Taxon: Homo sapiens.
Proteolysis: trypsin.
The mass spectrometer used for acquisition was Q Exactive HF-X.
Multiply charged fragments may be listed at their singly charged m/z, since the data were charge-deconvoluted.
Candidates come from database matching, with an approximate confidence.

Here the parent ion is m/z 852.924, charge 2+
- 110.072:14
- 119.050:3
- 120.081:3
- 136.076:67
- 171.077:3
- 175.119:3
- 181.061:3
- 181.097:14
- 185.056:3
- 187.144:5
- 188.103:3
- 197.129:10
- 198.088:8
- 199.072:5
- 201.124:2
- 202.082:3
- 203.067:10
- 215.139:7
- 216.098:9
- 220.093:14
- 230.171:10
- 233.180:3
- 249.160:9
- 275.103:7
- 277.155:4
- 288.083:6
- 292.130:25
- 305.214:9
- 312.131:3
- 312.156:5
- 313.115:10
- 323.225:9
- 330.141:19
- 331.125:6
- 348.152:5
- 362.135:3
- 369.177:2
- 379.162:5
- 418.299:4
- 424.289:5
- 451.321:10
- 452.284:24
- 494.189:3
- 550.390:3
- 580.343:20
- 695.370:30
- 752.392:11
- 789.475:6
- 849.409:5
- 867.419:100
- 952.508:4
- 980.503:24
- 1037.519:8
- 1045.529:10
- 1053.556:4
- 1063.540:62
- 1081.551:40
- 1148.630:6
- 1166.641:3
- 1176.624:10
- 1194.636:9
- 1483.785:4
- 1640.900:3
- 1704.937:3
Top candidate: (+304.21)-FQDGDLTLYQSN (99%)
Modifications: a TMTpro tag on the N-terminus | Molecular formula: C69[13C]7H114N16[15N]2O26 | Monoisotopic mass: 1703.8327 Da | Intensity explained: 79% | Bond coverage: 10 of 11 | Protein: Glutathione S-transferase P (GSTP1, P09211) | Protein positions: 56-67 | Taxon: Homo sapiens | Measured neutral mass: 1703.833 Da | Specificity: one end was not made by the enzyme
Fragment ions:
- 110.072:14 none
- 119.050:3 none
- 120.081:3 imm F
- 136.076:67 imm Y
- 171.077:3 none
- 175.119:3 none
- 181.061:3 none
- 181.097:14 none
- 185.056:3 none
- 187.144:5 int. LT-CO
- 188.103:3 int. QS-CO
- 197.129:10 int. LT-H2O
- 198.088:8 int. QS-H2O
- 199.072:5 none
- 201.124:2 none
- 202.082:3 y2-H2O
- 203.067:10 y2-NH3
- 215.139:7 int. LT
- 216.098:9 int. QS
- 220.093:14 y2
- 230.171:10 none
- 233.180:3 none
- 249.160:9 int. LY-CO
- 275.103:7 none
- 277.155:4 int. LY
- 288.083:6 int. DGD
- 292.130:25 int. YQ
- 305.214:9 tag ion
- 312.131:3 none
- 312.156:5 none
- 313.115:10 none
- 323.225:9 none
- 330.141:19 y3-H2O
- 331.125:6 y3-NH3
- 348.152:5 y3
- 362.135:3 none
- 369.177:2 none
- 379.162:5 int. YQS
- 418.299:4 none
- 424.289:5 a1
- 451.321:10 none
- 452.284:24 b1
- 494.189:3 y4-NH3
- 550.390:3 none
- 580.343:20 b2
- 695.370:30 b3
- 752.392:11 b4
- 789.475:6 none
- 849.409:5 b5-H2O
- 867.419:100 b5
- 952.508:4 a6
- 980.503:24 b6
- 1037.519:8 none
- 1045.529:10 none
- 1053.556:4 a7
- 1063.540:62 b7-H2O
- 1081.551:40 b7
- 1148.630:6 none
- 1166.641:3 a8
- 1176.624:10 b8-H2O
- 1194.636:9 b8
- 1483.785:4 none
- 1640.900:3 none
- 1704.937:3 none